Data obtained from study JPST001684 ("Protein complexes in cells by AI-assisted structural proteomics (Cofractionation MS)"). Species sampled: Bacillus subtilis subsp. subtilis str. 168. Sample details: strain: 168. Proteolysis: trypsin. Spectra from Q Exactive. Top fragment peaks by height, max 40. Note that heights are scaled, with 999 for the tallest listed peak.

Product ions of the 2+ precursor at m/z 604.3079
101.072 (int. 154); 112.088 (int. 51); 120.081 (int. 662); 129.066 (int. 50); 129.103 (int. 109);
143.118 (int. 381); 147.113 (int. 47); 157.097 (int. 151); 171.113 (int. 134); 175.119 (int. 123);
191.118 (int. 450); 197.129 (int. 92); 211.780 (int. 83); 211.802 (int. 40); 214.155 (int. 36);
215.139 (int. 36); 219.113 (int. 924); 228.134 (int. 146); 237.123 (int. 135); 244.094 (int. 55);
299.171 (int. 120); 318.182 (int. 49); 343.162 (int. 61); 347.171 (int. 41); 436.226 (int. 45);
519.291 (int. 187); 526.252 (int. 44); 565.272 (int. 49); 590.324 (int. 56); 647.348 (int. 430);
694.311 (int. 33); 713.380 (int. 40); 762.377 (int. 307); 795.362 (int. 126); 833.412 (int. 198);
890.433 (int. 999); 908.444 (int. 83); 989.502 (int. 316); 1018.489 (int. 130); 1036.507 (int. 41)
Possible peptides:
- FAVGADGAGSTVR | 99%
Mods: none | Calculated mass: 1206.5993 Da | Error: +1.6 ppm | Share of listed intensity explained: 85% | Bonds covered: 8 of 12 | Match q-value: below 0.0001 | Observed mass: 1206.601 Da | Order not fixed by the main ion series: F1-A2, G9-V12
Fragment assignments:
- 101.072: int(GA-CO)
- 112.088: immonium R-NH3
- 120.081: immonium F
- 129.066: int(GA)
- 129.103: int(VG-CO)
- 143.118: int(AV-CO)
- 157.097: int(VG)
- 171.113: int(AV)
- 175.119: y1
- 191.118: a2
- 219.113: b2
- 228.134: int(AVG)
- 244.094: int(GAD)
- 299.171: int(AVGA)
- 318.182: b3
- 343.162: int(VGAD)
- 519.291: y5
- 590.324: y6
- 647.348: y7
- 762.377: y8
- 833.412: y9
- 890.433: y10
- 989.502: y11